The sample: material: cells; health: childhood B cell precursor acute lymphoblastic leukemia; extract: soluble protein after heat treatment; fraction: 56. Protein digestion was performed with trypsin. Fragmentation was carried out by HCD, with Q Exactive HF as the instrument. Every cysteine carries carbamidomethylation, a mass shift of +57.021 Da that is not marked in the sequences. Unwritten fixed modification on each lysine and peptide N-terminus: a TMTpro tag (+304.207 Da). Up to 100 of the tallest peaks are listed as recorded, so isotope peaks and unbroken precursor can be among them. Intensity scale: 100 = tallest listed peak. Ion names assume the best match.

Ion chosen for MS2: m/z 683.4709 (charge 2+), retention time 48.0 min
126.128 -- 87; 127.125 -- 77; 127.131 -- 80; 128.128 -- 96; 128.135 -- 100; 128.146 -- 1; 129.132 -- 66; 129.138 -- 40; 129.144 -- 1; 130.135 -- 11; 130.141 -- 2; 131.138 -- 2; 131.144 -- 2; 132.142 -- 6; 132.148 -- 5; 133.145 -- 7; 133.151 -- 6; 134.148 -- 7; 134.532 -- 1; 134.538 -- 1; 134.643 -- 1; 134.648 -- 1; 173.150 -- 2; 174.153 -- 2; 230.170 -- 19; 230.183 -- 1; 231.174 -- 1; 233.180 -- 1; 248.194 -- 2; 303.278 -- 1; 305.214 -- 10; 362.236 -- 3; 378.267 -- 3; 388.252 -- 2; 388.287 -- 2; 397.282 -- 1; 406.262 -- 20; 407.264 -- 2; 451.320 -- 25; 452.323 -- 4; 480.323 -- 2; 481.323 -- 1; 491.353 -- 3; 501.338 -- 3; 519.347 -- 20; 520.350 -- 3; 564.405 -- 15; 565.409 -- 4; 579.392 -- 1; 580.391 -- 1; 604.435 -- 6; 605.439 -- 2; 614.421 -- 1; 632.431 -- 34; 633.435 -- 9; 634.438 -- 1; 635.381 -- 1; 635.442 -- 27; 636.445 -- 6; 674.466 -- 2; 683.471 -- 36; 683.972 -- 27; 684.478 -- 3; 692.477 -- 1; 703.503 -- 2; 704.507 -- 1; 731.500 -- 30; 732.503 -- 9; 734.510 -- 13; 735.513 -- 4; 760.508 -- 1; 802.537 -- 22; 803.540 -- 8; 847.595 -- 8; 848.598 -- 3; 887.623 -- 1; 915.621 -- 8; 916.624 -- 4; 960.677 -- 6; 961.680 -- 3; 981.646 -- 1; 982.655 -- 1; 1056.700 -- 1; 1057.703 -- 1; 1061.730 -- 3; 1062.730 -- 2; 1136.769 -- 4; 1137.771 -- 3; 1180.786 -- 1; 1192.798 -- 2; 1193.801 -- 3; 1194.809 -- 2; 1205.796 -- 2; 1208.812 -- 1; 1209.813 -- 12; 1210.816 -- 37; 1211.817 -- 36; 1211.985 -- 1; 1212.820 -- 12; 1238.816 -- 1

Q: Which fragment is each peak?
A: 451.320 y1 +K; 564.405 y2 +L; 635.442 y3 +A; 734.510 y4 +V; 847.595 y5 +L; 960.677 y6 +L; 406.262 b1 +T; 519.347 b2 +L; 632.431 b3 +L; 731.500 b4 +V; 802.537 b5 +A; 915.621 b6 +L; 501.338 b2-H2O; 614.421 b3-H2O; 378.267 a1; 491.353 a2; 604.435 a3; 703.503 a4; 887.623 a6; 674.466 precursor-H2O^2+; 683.471 precursor^2+; 397.282 internal LLVA; 305.214 cleaved tag; 126.128 reporter ion; 127.125 reporter ion; 127.131 reporter ion; 128.128 reporter ion; 128.135 reporter ion; 129.132 reporter ion; 129.138 reporter ion; 129.144 reporter ion; 130.135 reporter ion; 130.141 reporter ion; 131.138 reporter ion; 131.144 reporter ion; 132.142 reporter ion; 132.148 reporter ion; 133.145 reporter ion; 133.151 reporter ion; 134.148 reporter ion; 407.264 b1 iso1; 452.323 y1 iso1; 520.350 b2 iso1; 565.409 y2 iso1; 605.439 a3 iso1; 633.435 b3 iso1; 634.438 b3 iso2; 636.445 y3 iso1; 683.972 precursor^2+ iso1; 684.478 precursor^2+ iso2; 704.507 a4 iso1; 732.503 b4 iso1; 735.513 y4 iso1; 803.540 b5 iso1; 848.598 y5 iso1; 916.624 b6 iso1; 961.680 y6 iso1

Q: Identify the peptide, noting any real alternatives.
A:
1. TLLVALK (0.99)

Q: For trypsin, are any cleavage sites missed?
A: No missed cleavages.